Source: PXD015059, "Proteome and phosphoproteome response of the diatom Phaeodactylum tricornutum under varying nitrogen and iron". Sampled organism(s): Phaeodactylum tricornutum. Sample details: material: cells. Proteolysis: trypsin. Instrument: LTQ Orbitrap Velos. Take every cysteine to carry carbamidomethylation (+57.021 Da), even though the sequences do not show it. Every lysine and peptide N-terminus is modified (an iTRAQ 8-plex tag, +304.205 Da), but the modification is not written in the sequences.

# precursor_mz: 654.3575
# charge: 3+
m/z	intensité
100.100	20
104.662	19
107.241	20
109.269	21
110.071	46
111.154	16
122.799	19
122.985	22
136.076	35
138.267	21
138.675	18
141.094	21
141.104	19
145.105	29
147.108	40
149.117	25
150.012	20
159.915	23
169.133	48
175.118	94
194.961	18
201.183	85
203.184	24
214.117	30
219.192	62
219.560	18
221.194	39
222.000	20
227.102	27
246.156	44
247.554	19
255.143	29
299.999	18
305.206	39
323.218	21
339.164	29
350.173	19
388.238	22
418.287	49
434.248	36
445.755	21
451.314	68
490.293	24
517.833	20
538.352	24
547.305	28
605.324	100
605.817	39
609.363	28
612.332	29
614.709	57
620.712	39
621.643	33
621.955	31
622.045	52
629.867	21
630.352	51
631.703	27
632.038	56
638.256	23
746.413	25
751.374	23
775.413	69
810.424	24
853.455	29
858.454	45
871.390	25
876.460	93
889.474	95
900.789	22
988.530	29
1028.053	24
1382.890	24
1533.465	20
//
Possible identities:
#1 AGGGIDTPVSTAGTVTPR: 90%
Theoretical neutral mass: 1960.0532 Da
Error: -1.3 ppm
Intensity explained: 23%
Bond coverage: 8 of 17
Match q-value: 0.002
Protein's organism: Phaeodactylum tricornutum
Residues the ladder does not order: A1-G3, I5-D6, S10-A12, G13-P17
Assignments: 889.474 is y9; 175.118 is y1; 876.460 is b7; 775.413 is b6; 630.352 is y6; 858.454 is b7-H2O; 255.143 is y2-NH3; 988.530 is y10; 612.332 is y6-H2O; 547.305 is b4; 490.293 is b3